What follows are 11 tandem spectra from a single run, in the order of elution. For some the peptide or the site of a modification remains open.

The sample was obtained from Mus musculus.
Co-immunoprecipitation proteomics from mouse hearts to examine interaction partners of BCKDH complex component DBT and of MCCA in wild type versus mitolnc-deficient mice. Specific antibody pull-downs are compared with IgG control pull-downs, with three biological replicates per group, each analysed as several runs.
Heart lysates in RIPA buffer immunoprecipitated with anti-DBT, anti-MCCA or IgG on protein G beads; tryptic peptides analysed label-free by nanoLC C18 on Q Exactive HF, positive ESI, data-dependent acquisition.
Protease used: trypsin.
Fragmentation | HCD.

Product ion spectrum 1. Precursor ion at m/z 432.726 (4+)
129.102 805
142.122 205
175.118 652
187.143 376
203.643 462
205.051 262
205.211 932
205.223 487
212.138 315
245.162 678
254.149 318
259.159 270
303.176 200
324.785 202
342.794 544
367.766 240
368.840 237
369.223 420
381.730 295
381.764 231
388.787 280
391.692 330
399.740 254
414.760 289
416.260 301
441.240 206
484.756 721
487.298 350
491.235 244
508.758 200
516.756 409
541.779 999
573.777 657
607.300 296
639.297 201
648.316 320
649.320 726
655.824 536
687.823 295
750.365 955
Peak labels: y1 +R 175.118, y3 +PP 369.223, y9^2+ 516.756, y10^2+ +N 573.777, y11^2+ +M 639.297, y12^2+ +P 687.823, y13^3+ +P 491.235, b2^2+ +KK 129.102, y9-CH4SO^2+ 484.756, y10-CH4SO^2+ 541.779, y11-CH4SO^2+ 607.300, y12-CH4SO^2+ 655.824
Proposed sequence: KKPPMNSMR[Dimethyl]GGM[Oxidation]PPR
Estimated confidence: possible, 55%
Other contenders: KKPPMNSM[Oxidation]R[Dimethyl]GGMPPR, unlikely, 30%

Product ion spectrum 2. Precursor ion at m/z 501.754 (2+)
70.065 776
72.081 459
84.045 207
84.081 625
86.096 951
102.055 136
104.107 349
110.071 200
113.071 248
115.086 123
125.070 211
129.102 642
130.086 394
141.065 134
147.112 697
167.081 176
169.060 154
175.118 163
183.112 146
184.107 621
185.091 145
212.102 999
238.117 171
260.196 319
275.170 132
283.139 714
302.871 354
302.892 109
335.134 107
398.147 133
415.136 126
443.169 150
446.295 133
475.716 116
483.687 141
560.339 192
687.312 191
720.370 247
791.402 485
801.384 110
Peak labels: y1 +K 147.112, y2 +I 260.196, y4 +SV 446.295, y5 +N 560.339, y6 +C[Carbamidomethyl] 720.370, y7 +A 791.402, b2 +[Delta:H(2)C(2)]-AN 212.102, b3 +A 283.139, b4 +C[Carbamidomethyl] 443.169, y1-H2O 129.102, y1-NH3 130.086, a1 70.065, a2 184.107, imm. V 72.081, imm. K-NH3 84.081, imm. L/I 86.096
Proposed sequence: [Delta:H(2)C(2)]-ANAC[Carbamidomethyl]NSVIK
Estimated confidence: probable, 90%

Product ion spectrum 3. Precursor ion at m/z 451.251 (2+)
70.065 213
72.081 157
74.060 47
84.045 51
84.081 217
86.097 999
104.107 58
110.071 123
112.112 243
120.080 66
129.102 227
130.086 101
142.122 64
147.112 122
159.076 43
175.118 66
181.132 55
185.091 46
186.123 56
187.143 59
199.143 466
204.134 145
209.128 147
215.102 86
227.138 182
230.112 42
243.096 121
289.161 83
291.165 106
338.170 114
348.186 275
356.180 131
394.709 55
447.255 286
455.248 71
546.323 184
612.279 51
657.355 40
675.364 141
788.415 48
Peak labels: -
Proposed sequence: no peptide assigned

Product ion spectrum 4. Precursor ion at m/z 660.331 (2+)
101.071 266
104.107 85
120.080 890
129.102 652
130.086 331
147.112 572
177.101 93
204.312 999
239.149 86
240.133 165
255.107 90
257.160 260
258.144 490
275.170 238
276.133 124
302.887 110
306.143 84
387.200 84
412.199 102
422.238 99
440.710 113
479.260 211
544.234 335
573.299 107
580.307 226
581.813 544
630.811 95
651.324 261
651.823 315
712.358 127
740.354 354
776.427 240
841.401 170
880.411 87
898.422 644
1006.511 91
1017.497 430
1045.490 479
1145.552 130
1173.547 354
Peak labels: y1 +K 147.112, y2 +Q 275.170, y3 +F 422.238, y4 +G 479.260, y5 +T 580.307, y7 +PV 776.427, y9 +TE 1006.511, y10^2+ +R 581.813, b4 544.234, b6 +PV 740.354, b7 +T 841.401, b8 +G 898.422, b9 +F 1045.490, b10 +Q 1173.547, y1-H2O 129.102, y1-NH3 130.086, y2-H2O 257.160, y2-NH3 258.144, y10-NH3^2+ 573.299, b7-H2O^2+ 412.199, b8-H2O 880.411, b8-H2O^2+ 440.710, a3 387.200, a6 712.358, a9 1017.497, a10 1145.552, precursor-H2O^2+ 651.324, precursor-NH3^2+ 651.823, FQ internal 276.133, TGF internal 306.143, imm. Q 101.071, imm. F 120.080
Proposed sequence: [Acetyl]-DRTEPVTGFQK
Estimated confidence: possible, 60%

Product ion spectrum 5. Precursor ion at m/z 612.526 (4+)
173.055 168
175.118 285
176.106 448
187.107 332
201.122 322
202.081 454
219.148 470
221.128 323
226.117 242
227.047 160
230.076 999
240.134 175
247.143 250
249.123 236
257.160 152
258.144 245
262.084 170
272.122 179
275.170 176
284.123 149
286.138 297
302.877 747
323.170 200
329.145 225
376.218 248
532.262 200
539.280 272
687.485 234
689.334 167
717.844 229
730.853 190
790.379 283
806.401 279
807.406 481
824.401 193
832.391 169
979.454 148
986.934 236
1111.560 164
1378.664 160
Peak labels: y2 +QK 275.170, b2 +GD 173.055, b3 +V 272.122, b4 +G 329.145, b6 +LP 539.280, b9 +GMP 824.401, y2-H2O 257.160, y2-NH3 258.144
Proposed sequence: GDVGLPGMPGSMEHVDMGSMKGQK at M+2
Estimated confidence: unlikely, 30%
Other contenders: GDVGLPGMPGSMEHVDMGSMKGQ[Deamidated]K at M+1, unlikely, 20%

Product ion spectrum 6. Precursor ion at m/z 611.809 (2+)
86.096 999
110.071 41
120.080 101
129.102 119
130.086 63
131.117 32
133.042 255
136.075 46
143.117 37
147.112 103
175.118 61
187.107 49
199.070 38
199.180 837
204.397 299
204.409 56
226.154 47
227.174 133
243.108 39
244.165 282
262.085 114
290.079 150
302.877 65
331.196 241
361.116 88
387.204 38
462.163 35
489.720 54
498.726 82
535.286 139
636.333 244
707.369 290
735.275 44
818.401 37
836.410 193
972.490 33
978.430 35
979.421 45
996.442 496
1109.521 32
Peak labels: y1 +K 147.112, y2 +P 244.165, y3 +S 331.196, y5 +GF 535.286, y6 +T 636.333, y7 +A 707.369, y8 +Q[Deamidated] 836.410, y9 +C[Carbamidomethyl] 996.442, y9^2+ 498.726, y10 +I 1109.521, b2 +LI 227.174, b3 +C[Carbamidomethyl] 387.204, y1-H2O 129.102, y1-NH3 130.086, y2-H2O 226.154, y8-H2O 818.401, y9-H2O 978.430, y9-NH3 979.421, y9-H2O^2+ 489.720, a2 199.180, C[Carbamidomethyl]Q[Deamidated]-CO internal 262.085, C[Carbamidomethyl]Q[Deamidated] internal 290.079, C[Carbamidomethyl]Q[Deamidated]A internal 361.116, C[Carbamidomethyl]Q[Deamidated]AT internal 462.163, imm. L/I 86.096, imm. F 120.080, imm. C(cam) 133.042
Proposed sequence: LIC[Carbamidomethyl]Q[Deamidated]ATGFSPK
Estimated confidence: confident, 99%

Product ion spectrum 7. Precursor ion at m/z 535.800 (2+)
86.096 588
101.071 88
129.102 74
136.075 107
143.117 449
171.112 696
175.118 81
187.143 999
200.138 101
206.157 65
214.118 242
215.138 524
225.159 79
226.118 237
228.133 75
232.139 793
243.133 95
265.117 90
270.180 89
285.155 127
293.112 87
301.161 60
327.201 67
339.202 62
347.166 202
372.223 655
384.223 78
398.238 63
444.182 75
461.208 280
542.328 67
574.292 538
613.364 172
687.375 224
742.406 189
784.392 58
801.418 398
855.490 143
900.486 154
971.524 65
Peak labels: y1 +R 175.118, y2 +G 232.139, y3 +N[Deamidated] 347.166, y4 +N 461.208, y5 +L 574.292, y6 +I 687.375, y7 +N 801.418, y8 +V 900.486, y9 +A 971.524, b2 +VA 171.112, b3 +V 270.180, b4 +N 384.223, y4-NH3 444.182, y7-NH3 784.392, a2 143.117, NI-CO internal 200.138, VN internal 214.118, NI internal 228.133, AVN internal 285.155, VNI internal 327.201, AVNI internal 398.238, imm. L/I 86.096
Proposed sequence: VAVNILNN[Deamidated]GR
Estimated confidence: confident, 99%

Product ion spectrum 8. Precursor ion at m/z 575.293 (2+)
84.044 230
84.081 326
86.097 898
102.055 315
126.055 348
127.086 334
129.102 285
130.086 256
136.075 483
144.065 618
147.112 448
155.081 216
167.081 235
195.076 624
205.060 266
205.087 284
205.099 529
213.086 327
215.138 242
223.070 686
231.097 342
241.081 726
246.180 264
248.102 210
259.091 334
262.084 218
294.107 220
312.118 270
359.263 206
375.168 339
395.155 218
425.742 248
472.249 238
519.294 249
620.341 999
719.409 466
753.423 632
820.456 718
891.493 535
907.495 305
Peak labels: y1 +K 147.112, y2 +V 246.180, y3 +L 359.263, y4 +C[Carbamidomethyl] 519.294, y5 +T 620.341, y6 +V 719.409, y7 +T 820.456, y8 +A 891.493, b2 +[Acetyl]-ES 259.091, y1-H2O 129.102, y1-NH3 130.086, b2-H2O 241.081, b3-H2O 312.118, a1 144.065, a2 231.097, TC[Carbamidomethyl] internal 262.084, TC[Carbamidomethyl]L internal 375.168, imm. E-H2O 84.044, imm. K-NH3 84.081, imm. L/I 86.097, imm. E 102.055
Proposed sequence: [Acetyl]-ESATVTC[Carbamidomethyl]LVK
Estimated confidence: likely, 80%

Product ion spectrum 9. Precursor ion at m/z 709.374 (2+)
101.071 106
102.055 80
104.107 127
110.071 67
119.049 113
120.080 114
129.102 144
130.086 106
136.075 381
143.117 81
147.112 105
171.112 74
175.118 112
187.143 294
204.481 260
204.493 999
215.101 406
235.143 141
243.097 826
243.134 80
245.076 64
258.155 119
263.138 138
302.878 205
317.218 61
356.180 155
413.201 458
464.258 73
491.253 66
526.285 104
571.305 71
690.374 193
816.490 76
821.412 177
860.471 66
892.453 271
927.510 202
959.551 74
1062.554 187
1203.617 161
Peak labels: y1 +K 147.112, y3 +VA 317.218, y8 690.374, y9 +M 821.412, y10 +A 892.453, y12 +GI 1062.554, b2 +[Acetyl]-AE 243.097, b3 +I 356.180, b4 +G 413.201, b5 +I 526.285, y1-H2O 129.102, y1-NH3 130.086, a2 215.101, IG-CO internal 143.117, IG internal 171.112, EI internal 243.134, imm. E 102.055
Proposed sequence: [Acetyl]-AEIGIAMGSGTAVAK
Estimated confidence: probable, 85%

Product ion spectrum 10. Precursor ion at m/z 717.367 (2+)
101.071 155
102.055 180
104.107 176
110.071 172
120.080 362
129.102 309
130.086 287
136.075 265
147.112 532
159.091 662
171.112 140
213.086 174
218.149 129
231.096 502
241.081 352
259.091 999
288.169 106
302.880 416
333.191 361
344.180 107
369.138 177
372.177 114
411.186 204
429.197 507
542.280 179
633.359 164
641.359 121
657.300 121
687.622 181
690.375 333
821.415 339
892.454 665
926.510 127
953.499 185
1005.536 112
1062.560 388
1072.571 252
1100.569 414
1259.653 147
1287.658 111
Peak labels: y1 +K 147.112, y2 +A 218.149, y7 633.359, y8 +G 690.375, y9 +M 821.415, y10 +A 892.454, y11 +I 1005.536, y12 +G 1062.560, b2 +[Acetyl]-SE 259.091, b3 +I 372.177, b4 +G 429.197, b5 +I 542.280, y1-H2O 129.102, y1-NH3 130.086, y14-NH3 1287.658, b2-H2O 241.081, b4-H2O 411.186, a1 102.055, a2 231.096, a3 344.180, IG internal 171.112
Proposed sequence: [Acetyl]-SEIGIAMGSGTAVAK
Estimated confidence: probable, 85%

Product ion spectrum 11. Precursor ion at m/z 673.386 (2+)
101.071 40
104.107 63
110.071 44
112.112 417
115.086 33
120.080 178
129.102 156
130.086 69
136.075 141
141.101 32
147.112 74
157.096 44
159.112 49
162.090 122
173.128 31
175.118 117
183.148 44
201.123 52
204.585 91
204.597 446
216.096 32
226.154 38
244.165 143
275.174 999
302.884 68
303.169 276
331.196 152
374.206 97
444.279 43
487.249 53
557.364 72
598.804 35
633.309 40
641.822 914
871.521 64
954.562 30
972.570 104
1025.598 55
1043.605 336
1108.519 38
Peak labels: y1 +K 147.112, y2 +P 244.165, y3 +S 331.196, y4 +L 444.279, y5 +L 557.364, y8 +SQV 871.521, y9 +T 972.570, y10 +A 1043.605, b2 +[Delta:H(2)C(2)]-YL 303.169, b3 +A 374.206, y1-H2O 129.102, y1-NH3 130.086, y2-H2O 226.154, y9-H2O 954.562, y10-H2O 1025.598, a1 162.090, a2 275.174, LS-CO internal 173.128, LS internal 201.123, SQ internal 216.096, imm. Q 101.071, imm. Y 136.075
Proposed sequence: [Delta:H(2)C(2)]-YLATSQVLLSPK
Estimated confidence: probable, 85%